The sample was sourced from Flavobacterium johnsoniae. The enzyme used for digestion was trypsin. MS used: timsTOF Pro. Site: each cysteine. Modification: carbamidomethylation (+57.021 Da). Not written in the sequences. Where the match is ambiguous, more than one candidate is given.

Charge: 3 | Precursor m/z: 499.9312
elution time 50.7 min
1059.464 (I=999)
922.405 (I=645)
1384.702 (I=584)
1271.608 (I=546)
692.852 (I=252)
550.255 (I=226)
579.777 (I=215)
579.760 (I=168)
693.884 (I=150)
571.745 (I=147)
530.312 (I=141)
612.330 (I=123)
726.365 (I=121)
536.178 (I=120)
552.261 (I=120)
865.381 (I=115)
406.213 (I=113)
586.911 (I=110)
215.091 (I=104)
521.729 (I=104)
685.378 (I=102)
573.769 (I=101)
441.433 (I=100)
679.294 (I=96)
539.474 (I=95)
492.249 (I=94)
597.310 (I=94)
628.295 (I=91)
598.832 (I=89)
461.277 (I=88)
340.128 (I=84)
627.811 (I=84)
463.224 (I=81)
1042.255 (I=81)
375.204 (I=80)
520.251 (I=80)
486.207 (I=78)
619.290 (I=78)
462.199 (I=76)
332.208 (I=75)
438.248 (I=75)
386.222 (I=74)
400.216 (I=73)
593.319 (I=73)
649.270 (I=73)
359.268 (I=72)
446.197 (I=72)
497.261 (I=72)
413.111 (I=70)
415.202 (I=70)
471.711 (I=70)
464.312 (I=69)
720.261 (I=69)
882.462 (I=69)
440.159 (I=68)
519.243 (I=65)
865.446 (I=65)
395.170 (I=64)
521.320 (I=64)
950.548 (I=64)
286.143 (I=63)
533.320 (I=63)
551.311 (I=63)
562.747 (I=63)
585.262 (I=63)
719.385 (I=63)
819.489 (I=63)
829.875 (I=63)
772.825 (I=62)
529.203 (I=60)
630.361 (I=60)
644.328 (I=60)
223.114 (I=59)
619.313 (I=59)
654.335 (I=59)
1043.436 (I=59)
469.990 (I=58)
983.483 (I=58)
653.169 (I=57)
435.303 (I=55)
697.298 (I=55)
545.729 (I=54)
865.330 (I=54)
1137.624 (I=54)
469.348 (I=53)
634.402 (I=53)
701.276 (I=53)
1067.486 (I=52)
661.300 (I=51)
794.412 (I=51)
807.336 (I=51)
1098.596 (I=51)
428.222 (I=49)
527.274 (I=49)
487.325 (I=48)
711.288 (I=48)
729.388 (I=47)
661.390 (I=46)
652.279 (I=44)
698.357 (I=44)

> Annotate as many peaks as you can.
| m/z | ion |
|---|---|
| 223.114 | y4-H2O++ |
| 446.197 | y4-NH3 |
| 463.224 | y4 |
| 521.729 | y9-NH3++ |
| 550.255 | y5 |
| 579.760 | y10++ |
| 661.300 | y6-H2O |
| 679.294 | y6 |
| 692.852 | y12++ |
| 819.489 | b7 |
| 865.381 | y7 |
| 922.405 | y8 |
| 1059.464 | y9 |
| 1271.608 | y11 |
| 1384.702 | y12 |

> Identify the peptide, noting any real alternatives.
ILLVHGWESNSSR 0.99

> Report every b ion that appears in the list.
b7.

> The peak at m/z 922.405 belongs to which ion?
What appears at m/z 922.405 is y8, namely the last 8 residues (GWESNSSR), charge 1+.

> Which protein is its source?
Alpha/beta hydrolase fold (SAMN05444388_103219, A0A1M5KUM5), residues 82 to 94.